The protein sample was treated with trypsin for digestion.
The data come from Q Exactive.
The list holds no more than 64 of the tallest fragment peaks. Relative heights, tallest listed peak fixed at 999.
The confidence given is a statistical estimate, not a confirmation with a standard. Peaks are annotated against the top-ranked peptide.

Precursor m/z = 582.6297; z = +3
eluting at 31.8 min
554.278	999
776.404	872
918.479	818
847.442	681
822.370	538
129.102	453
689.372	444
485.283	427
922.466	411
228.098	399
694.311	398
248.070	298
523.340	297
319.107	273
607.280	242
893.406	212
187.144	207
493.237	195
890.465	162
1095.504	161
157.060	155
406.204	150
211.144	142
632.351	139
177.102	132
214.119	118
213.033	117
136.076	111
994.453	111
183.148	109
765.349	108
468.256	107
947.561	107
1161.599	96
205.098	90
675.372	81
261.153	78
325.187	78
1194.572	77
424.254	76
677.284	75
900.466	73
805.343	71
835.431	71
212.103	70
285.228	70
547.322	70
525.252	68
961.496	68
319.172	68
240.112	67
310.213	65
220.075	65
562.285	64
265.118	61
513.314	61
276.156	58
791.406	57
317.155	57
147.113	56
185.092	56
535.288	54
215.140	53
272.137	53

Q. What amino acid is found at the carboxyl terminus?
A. It is arginine (R).

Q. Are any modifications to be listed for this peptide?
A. No, there is none to report.

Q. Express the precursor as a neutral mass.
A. 1744.867 Da, where the mass equals 3 times (m/z − 1.00728).

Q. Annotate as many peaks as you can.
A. {"y3 +GSR": 319.172, "y4 +S": 406.204, "y5 +S": 493.237, "y6 +N": 607.280, "y7 +S": 694.311, "y8 +A": 765.349, "y9 +G": 822.370, "y10 +A": 893.406, "y11 +T": 994.453, "y12 +T": 1095.504, "y13 +V": 1194.572, "y7-NH3": 677.284, "y9-NH3": 805.343, "b6-NH3": 535.288, "internal-PLV": 310.213, "internal-NPL": 325.187, "internal-VNPL": 424.254}

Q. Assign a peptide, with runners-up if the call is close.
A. GAVNPLVTTAGASNSSGSR
ID confidence: 99%

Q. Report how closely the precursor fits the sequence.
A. The calculated m/z is 582.6307, so the error is -1.8 ppm.

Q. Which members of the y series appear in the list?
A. y3, y4, y5, y6, y7, y8, y9, y10, y11, y12 and y13.

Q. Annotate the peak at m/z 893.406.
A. The ion y10 gives the peak at m/z 893.406; it corresponds to the last 10 residues (AGASNSSGSR), charge 1+.